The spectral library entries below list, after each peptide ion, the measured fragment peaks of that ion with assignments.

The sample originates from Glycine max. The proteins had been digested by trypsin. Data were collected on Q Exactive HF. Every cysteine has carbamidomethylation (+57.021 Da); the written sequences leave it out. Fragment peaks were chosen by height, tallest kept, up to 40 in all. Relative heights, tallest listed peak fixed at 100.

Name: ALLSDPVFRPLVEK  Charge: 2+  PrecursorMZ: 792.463
120.080;7 (imm. F)
129.102;17 (y1-H2O)
130.086;13 (y1-NH3)
136.075;7
147.113;20 (y1)
157.133;50 (a2)
169.133;9 (int PV-CO)
183.149;7 (int PL-CO)
185.128;70 (b2)
197.129;9 (int PV)
199.107;5
201.123;9 (int LS)
205.064;6
211.144;6 (int PL)
227.102;7
253.191;7
258.145;13 (y2-H2O)
276.154;10 (y2)
298.139;13 (int LSD-H2O)
298.212;18 (b3)
315.203;16
316.151;11 (int LSD)
318.149;8
500.291;5
542.829;21 (y9^2)
585.362;9 (y5)
700.404;5 (y12^2)
741.463;6 (y6)
809.507;6
888.529;12 (y7)
889.441;11
938.536;9
956.558;13
1067.636;6
1084.651;100 (y9)
1199.679;17 (y10)
1257.719;9
1286.712;26 (y11)
1287.719;26 (y11 13C)
1399.800;8 (y12)
P(correct): 99%

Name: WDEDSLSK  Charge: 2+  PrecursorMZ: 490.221
70.066;11
72.081;20
74.061;9
84.045;8 (imm. E-H2O)
84.081;24 (imm. K-NH3)
86.097;100 (imm. L/I)
88.040;5 (imm. D)
102.055;6 (imm. E)
104.053;8
110.071;6
120.081;12
129.102;28 (y1-H2O)
130.065;14
130.086;14 (y1-NH3)
132.081;15
136.075;9
142.122;8
147.113;26 (y1)
157.133;6
159.091;63 (imm. W)
160.076;9
170.060;53
175.090;6
175.119;8
187.144;16
197.128;7
201.122;5 (int SL)
203.085;5
215.139;8
216.132;5 (y2-H2O)
234.144;25 (y2)
244.165;8
260.197;21
285.086;18
375.225;7
434.260;7 (y4)
549.290;7 (y5)
678.331;9 (y6)
763.419;7
793.356;14 (y7)
P(correct): 99%

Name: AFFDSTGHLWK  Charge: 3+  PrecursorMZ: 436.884
103.055;2
110.072;6 (imm. H)
120.081;100 (imm. F)
129.102;4 (y1-H2O)
130.065;1
130.086;4 (y1-NH3)
136.076;2
147.113;5 (y1)
159.092;3 (imm. W)
175.072;1
175.119;1
191.118;26 (a2)
195.088;2 (int GH)
217.097;5
219.112;3 (b2)
235.107;6 (int FD-CO)
263.102;5 (int FD)
267.149;4
308.172;2 (int GHL)
333.192;4 (y2)
383.166;2 (int STGH)
409.219;1 (int TGHL)
446.278;2 (y3)
470.198;1
496.254;3
498.191;2
611.277;3
640.353;2 (y5)
682.331;1
741.400;2 (y6)
828.429;4 (y7)
943.461;4 (y8)
P(correct): 99%